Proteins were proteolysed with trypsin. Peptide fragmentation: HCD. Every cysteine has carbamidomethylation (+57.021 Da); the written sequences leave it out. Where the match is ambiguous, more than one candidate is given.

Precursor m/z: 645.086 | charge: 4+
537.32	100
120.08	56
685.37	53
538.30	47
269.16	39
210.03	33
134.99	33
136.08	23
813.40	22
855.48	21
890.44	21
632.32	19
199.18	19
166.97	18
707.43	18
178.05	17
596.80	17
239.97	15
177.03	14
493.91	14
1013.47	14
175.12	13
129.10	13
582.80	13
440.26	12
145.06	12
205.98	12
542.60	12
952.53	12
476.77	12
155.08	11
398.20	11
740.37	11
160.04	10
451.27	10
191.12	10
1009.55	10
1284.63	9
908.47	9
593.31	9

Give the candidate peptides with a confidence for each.
* ERSLLHGDFHAFSAGPGLFSYIR: high

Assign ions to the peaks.
175.12 y1 +R; 451.27 y3 +YI; 538.30 y4 +S; 685.37 y5 +F; 855.48 y7 +GL; 952.53 y8 +P; 476.77 y8²⁺; 1009.55 y9 +G; 908.47 b8; 596.80 b10²⁺ +FH; 398.20 b10³⁺; 632.32 b11²⁺ +A; 813.40 b15²⁺; 542.60 b15³⁺; 890.44 b17²⁺ +PG; 740.37 b13-H2O²⁺; 155.08 int GP; 120.08 immonium F; 136.08 immonium Y